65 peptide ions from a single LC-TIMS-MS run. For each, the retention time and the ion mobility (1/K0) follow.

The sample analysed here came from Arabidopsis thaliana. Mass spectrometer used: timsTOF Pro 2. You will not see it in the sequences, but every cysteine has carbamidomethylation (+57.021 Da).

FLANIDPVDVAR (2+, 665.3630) RT 56.1 min; 1/K0 = 0.931
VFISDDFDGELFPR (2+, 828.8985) RT 69.8 min; 1/K0 = 1.040
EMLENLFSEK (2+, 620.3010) RT 56.9 min; 1/K0 = 0.932
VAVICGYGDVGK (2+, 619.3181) RT 30.8 min; 1/K0 = 0.913
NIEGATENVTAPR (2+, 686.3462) RT 19.6 min; 1/K0 = 0.924
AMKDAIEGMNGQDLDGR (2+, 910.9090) RT 28.8 min; 1/K0 = 1.092
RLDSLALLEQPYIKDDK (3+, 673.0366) RT 54.6 min; 1/K0 = 0.971
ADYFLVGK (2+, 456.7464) RT 39.1 min; 1/K0 = 0.784
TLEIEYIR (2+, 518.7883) RT 43.1 min; 1/K0 = 0.861
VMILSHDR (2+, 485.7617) RT 18.5 min; 1/K0 = 0.838
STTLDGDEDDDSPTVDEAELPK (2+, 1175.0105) RT 36.3 min; 1/K0 = 1.203
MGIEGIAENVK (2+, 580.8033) RT 39.5 min; 1/K0 = 0.894
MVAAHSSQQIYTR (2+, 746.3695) RT 14.1 min; 1/K0 = 1.054
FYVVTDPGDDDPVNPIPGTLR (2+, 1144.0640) RT 64.6 min; 1/K0 = 1.219
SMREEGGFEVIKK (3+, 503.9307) RT 20.1 min; 1/K0 = 0.808
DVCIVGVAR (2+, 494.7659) RT 31.8 min; 1/K0 = 0.814
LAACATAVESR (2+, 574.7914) RT 15.8 min; 1/K0 = 0.863
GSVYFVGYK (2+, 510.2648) RT 34.9 min; 1/K0 = 0.810
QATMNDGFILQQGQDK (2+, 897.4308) RT 39.8 min; 1/K0 = 1.069
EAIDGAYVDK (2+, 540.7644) RT 18.4 min; 1/K0 = 0.861
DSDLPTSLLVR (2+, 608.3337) RT 56.6 min; 1/K0 = 0.907
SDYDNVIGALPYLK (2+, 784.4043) RT 67.3 min; 1/K0 = 0.999
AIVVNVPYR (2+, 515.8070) RT 38.9 min; 1/K0 = 0.853
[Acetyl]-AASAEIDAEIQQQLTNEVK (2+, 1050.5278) RT 70.4 min; 1/K0 = 1.229
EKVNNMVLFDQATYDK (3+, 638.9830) RT 44.0 min; 1/K0 = 0.826
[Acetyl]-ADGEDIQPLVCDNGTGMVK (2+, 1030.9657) RT 52.3 min; 1/K0 = 1.168
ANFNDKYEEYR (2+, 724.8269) RT 16.1 min; 1/K0 = 0.974
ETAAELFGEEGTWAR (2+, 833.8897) RT 55.7 min; 1/K0 = 1.045
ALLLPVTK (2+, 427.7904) RT 45.6 min; 1/K0 = 0.764
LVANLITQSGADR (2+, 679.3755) RT 37.2 min; 1/K0 = 0.929
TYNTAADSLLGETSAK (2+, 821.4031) RT 38.0 min; 1/K0 = 1.033
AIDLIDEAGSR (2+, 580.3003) RT 37.0 min; 1/K0 = 0.862
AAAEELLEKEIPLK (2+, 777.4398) RT 55.1 min; 1/K0 = 1.052
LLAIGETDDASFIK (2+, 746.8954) RT 58.5 min; 1/K0 = 1.008
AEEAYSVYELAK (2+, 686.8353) RT 39.5 min; 1/K0 = 0.961
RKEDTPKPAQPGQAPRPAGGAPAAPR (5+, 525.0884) RT 12.5 min; 1/K0 = 0.840
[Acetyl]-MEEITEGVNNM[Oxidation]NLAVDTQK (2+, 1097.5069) RT 57.3 min; 1/K0 = 1.219
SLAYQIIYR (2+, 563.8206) RT 45.8 min; 1/K0 = 0.852
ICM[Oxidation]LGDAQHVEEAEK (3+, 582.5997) RT 17.9 min; 1/K0 = 0.887
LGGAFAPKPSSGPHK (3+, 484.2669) RT 14.8 min; 1/K0 = 0.813
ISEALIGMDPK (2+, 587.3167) RT 40.3 min; 1/K0 = 0.895
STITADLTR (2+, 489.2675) RT 24.2 min; 1/K0 = 0.818
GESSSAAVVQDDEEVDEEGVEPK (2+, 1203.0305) RT 26.8 min; 1/K0 = 1.219
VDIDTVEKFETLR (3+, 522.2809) RT 51.0 min; 1/K0 = 0.824
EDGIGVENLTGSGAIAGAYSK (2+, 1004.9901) RT 50.2 min; 1/K0 = 1.162
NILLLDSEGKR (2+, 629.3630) RT 37.0 min; 1/K0 = 0.958
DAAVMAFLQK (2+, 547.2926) RT 55.6 min; 1/K0 = 0.873
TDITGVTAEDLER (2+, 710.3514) RT 35.5 min; 1/K0 = 0.966
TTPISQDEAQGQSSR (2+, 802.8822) RT 12.9 min; 1/K0 = 0.993
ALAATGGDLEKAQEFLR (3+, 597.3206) RT 50.2 min; 1/K0 = 0.879
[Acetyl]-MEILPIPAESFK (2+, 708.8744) RT 78.0 min; 1/K0 = 1.015
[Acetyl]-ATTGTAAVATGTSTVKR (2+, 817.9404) RT 20.6 min; 1/K0 = 1.158
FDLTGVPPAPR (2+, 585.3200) RT 44.6 min; 1/K0 = 0.868
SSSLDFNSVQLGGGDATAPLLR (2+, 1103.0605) RT 66.3 min; 1/K0 = 1.194
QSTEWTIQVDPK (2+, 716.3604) RT 40.8 min; 1/K0 = 0.991
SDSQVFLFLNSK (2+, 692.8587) RT 63.2 min; 1/K0 = 0.954
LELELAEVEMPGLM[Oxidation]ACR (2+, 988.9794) RT 71.2 min; 1/K0 = 1.137
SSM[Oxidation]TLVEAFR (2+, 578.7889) RT 38.5 min; 1/K0 = 0.873
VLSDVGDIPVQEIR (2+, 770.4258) RT 51.2 min; 1/K0 = 1.010
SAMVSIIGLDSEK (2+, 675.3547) RT 54.6 min; 1/K0 = 0.947
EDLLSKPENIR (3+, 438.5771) RT 25.5 min; 1/K0 = 0.786
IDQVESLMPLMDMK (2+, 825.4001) RT 71.4 min; 1/K0 = 1.065
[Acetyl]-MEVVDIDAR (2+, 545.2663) RT 54.6 min; 1/K0 = 0.876
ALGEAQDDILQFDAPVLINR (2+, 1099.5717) RT 73.0 min; 1/K0 = 1.209
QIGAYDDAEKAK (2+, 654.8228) RT 13.1 min; 1/K0 = 0.964